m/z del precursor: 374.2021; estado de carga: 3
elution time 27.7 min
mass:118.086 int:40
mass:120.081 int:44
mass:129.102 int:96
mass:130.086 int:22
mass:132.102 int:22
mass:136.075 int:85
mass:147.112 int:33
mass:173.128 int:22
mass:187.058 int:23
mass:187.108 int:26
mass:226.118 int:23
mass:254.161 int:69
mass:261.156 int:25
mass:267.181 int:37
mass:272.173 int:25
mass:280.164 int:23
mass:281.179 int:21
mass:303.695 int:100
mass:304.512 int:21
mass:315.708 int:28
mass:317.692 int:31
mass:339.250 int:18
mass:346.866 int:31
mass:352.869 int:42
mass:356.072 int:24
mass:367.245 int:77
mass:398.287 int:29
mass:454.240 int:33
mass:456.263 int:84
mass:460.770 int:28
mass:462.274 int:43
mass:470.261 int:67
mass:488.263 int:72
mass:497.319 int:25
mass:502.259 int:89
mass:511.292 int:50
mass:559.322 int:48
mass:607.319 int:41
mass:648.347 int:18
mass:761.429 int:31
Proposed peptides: {"RPIM[Oxidation]FRGEV": "99%"}
Molecular formula: C49H81N15O13S; Calculated mass: 1119.5859 Da; Precursor mass error: -1.3 ppm; Matched intensity: 25%; Backbone bonds with an ion: 4 of 8; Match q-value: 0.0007; Source protein: Ras GTPase-activating protein-binding protein 1 (G3BP1, Q13283); Species: Homo sapiens; Observed mass: 1119.584 Da; Residues whose order the peaks leave open: R1-P2, F5-E8
Peak identities: y_1 +V = 118.09, y_5 = 607.32, b_2 +RP = 254.16, b_3 +I = 367.25, b_8^2 = 502.26, a_3 = 339.25, prec-CH4SO^3 = 352.87, imm(F) = 120.08

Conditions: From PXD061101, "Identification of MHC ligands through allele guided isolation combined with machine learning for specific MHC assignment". Sample from Homo sapiens. Sample details: strain: LP-1; material: cell line MHC class I immunopeptides; extract: 50% acetonitrile C18 elution. Keep in mind that nobody digested this sample with a protease before measuring it. Acquisition details: instrument Q Exactive, fragmentation HCD.